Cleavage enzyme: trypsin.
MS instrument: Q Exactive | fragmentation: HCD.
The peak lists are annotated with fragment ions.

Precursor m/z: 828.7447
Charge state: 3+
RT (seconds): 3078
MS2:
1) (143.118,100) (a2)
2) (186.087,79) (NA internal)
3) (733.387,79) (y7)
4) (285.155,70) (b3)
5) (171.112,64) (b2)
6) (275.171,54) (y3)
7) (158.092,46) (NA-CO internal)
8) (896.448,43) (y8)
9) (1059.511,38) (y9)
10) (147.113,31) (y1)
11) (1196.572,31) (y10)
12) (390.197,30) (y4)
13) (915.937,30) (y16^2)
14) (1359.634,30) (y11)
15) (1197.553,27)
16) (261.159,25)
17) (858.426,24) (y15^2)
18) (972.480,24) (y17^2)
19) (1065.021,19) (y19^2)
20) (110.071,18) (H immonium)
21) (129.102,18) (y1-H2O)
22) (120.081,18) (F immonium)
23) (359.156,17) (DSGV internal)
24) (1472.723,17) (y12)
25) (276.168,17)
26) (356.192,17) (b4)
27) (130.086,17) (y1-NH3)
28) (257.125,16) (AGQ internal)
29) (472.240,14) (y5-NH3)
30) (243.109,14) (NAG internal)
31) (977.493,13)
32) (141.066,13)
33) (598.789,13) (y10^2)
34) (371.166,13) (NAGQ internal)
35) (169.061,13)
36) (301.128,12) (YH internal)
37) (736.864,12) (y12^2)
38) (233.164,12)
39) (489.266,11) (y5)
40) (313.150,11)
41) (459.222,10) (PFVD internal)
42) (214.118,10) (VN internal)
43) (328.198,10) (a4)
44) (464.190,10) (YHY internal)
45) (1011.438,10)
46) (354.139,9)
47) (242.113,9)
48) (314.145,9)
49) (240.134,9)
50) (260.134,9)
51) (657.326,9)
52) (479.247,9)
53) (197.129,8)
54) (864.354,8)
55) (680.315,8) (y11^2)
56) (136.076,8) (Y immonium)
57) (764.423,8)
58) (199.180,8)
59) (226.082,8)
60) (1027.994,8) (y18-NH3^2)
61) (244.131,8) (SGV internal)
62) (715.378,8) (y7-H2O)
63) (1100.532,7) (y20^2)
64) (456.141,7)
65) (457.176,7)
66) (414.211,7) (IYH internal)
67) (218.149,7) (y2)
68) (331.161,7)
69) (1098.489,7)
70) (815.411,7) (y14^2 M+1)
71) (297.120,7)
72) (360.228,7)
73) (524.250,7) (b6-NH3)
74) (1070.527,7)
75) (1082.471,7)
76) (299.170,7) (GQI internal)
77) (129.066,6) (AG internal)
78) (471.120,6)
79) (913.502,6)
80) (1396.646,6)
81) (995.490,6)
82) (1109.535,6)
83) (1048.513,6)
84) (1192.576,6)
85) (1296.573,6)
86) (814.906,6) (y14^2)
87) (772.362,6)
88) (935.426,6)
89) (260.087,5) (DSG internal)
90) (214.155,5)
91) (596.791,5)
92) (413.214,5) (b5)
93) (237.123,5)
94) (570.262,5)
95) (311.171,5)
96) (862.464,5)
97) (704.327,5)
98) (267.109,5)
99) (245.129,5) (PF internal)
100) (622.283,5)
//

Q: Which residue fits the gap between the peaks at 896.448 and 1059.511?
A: The residue mass of tyrosine (Y) is 163.063, which matches the gap of 163.063.

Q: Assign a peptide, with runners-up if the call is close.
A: AVNAGQIDSGVIYHYYPFVDGAK
Conf.: very high

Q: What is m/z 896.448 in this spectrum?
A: m/z 896.448 is y8: the last 8 residues (YPFVDGAK), charge 1+.